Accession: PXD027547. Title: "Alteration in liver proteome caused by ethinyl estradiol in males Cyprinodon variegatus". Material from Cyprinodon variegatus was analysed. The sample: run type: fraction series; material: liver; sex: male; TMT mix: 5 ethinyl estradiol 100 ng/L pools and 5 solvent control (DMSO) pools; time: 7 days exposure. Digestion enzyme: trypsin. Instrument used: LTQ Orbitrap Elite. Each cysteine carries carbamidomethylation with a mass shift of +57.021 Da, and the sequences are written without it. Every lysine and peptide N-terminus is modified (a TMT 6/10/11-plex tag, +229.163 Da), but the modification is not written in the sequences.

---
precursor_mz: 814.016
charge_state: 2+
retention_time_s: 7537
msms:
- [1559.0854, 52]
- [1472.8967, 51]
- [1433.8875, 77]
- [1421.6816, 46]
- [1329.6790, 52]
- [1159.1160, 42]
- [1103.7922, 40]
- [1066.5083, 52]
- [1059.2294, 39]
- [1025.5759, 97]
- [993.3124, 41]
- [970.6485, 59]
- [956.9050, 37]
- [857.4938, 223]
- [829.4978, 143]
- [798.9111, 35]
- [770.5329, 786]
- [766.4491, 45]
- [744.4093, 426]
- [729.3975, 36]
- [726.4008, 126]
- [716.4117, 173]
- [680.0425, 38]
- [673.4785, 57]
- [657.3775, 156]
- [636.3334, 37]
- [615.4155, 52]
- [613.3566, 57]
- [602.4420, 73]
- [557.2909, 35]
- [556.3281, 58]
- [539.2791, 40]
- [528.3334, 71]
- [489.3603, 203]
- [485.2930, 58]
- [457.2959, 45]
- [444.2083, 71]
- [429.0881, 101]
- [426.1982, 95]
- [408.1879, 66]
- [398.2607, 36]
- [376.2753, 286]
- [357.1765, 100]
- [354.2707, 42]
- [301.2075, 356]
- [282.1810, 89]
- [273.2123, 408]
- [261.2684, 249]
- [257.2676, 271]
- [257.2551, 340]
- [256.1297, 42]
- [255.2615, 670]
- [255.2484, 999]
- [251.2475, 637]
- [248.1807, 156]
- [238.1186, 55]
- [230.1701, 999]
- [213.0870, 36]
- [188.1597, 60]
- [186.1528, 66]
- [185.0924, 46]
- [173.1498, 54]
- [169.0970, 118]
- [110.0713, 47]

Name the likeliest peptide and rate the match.
1) APSATSIPAILK: very strong

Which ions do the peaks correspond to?
cleaved tag at 230.17 | y5 at 770.53 | b6 at 744.41 | a1 at 273.21 | b1 at 301.21 | y1 at 376.28 | b7 at 857.49 | y2 at 489.36 | a6 at 716.41 | b5 at 657.38 | a7 at 829.50 | b6-H2O at 726.40 | internal PSAT at 357.18 | b9 at 1025.58 | internal IPA at 282.18 | y3 at 602.44 | a4 at 528.33 | internal PSATS at 444.21 | y7 at 970.65 | b4 at 556.33 | b3 at 485.29 | y4 at 673.48 | internal PSA-H2O at 238.12 | a3 at 457.30 | internal PSA at 256.13 | b2 at 398.26 | internal PSATSI at 557.29

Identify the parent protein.
Pre-mRNA-processing factor 19 (A0A3Q2CVW4), residues 65 to 76.

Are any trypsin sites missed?
No site was missed.